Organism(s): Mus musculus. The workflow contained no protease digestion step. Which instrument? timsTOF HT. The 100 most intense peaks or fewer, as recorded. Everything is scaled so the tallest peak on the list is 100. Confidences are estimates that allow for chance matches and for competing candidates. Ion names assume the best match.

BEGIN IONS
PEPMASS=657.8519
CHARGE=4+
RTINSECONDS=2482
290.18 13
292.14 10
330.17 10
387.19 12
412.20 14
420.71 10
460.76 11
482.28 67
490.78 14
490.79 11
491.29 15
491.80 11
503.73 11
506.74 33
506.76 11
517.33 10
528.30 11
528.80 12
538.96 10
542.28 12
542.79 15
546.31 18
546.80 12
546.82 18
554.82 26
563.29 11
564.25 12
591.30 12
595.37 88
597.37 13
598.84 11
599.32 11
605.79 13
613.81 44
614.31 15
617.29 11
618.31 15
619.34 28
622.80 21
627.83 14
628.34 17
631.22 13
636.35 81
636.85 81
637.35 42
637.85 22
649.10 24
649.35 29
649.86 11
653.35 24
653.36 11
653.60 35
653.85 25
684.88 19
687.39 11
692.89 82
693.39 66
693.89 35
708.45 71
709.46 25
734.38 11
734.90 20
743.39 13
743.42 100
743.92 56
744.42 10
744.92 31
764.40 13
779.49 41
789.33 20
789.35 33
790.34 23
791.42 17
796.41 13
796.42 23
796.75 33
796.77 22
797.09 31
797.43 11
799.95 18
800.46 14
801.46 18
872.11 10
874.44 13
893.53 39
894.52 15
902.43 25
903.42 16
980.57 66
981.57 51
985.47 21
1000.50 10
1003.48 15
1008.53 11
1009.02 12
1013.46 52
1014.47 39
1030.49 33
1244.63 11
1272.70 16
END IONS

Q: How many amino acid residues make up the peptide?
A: It contains 23 residues.

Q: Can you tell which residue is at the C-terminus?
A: That is glycine (G).

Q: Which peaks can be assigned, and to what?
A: 482.28 y4; 595.37 y5 +L; 708.45 y6 +I; 779.49 y7 +A; 893.53 y8 +N; 980.57 y9 +S; 490.78 y9++; 554.82 y10++ +Q; 636.35 y11++ +Y; 692.89 y12++ +L; 799.95 y14++ +LT; 796.42 y21+++; 743.42 b6; 1030.49 b9 +DGD; 1244.63 b11 +LT; 546.31 y10-NH3++; 627.83 y11-NH3++; 734.90 y13-NH3++; 1013.46 b9-NH3; 506.74 b9-H2O++; 563.29 b10-H2O++; 613.81 b11-H2O++; 1008.53 b18-H2O++; 653.35 precursor-H2O++++; 653.60 precursor-NH3++++; 330.17 int DLT; 387.19 int GDLT; 491.29 int LTLY; 546.80 y10-NH3++ M+1; 614.31 b11-H2O++ M+1; 636.85 y11++ M+1; 637.35 y11++ M+2; 637.85 y11++ M+3; 653.85 precursor-NH3++++ M+1; 693.39 y12++ M+1; 693.89 y12++ M+2; 709.46 y6 M+1; 744.42 b6 M+1; 800.46 y14++ M+1; 981.57 y9 M+1; 1009.02 b18-H2O++ M+1; 1014.47 b9-NH3 M+1

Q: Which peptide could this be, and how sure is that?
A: QLPKFEDGDLTLYQSNAILRHLG, 99%